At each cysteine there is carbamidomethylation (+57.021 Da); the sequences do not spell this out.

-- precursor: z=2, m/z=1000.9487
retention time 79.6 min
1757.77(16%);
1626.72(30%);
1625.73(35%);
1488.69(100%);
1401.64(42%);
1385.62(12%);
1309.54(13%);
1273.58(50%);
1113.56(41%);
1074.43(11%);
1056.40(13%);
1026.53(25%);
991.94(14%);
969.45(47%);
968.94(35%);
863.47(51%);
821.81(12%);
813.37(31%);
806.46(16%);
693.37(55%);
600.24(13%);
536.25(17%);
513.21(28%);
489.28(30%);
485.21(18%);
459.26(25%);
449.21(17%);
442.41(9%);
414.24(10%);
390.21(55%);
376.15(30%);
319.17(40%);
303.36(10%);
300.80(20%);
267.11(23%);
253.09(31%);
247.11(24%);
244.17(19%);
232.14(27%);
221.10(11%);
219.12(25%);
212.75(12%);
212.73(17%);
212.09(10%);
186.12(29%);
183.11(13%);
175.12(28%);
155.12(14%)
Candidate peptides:
- M(+15.99)VEHSQCSYGLGFVASGR (near certain, 99%)
Modifications: oxidation on M1 | Error: -2.6 ppm | Share of listed intensity explained: 75% | Bonds covered: 15 of 17 | Observed mass: 1999.883 Da | Order not fixed by the main ion series: M1-V2, G12-F13
Interpreted peaks:
| m/z | ion |
|---|---|
| 175.12 | y1 |
| 232.14 | y2 |
| 319.17 | y3 |
| 390.21 | y4 |
| 489.28 | y5 |
| 693.37 | y7 |
| 806.46 | y8 |
| 863.47 | y9 |
| 1026.53 | y10 |
| 1113.56 | y11 |
| 1273.58 | y12 |
| 1401.64 | y13 |
| 1488.69 | y14 |
| 1625.73 | y15 |
| 813.37 | y15^2 |
| 247.11 | b2 |
| 376.15 | b3 |
| 513.21 | b4 |
| 600.24 | b5 |
| 183.11 | b2-CH4SO |
| 449.21 | b4-CH4SO |
| 536.25 | b5-CH4SO |
| 1074.43 | b9-CH4SO |
| 219.12 | a2 |
| 485.21 | a4 |
| 968.94 | precursor-CH4SO^2 |
| 991.94 | precursor-H2O^2 |
| 267.11 | internal-EH |
| 969.45 | precursor-CH4SO^2+i |

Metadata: The biological material was derived from Rattus norvegicus. Sample conditions: strain: Sprague-Dawley; material: liver; treatment: none (standard diet alone); dose: 0 mg/kg body weight; medium: standard diet; time: 12 weeks. The enzyme used for digestion was trypsin. Data were collected with HCD fragmentation on Q Exactive.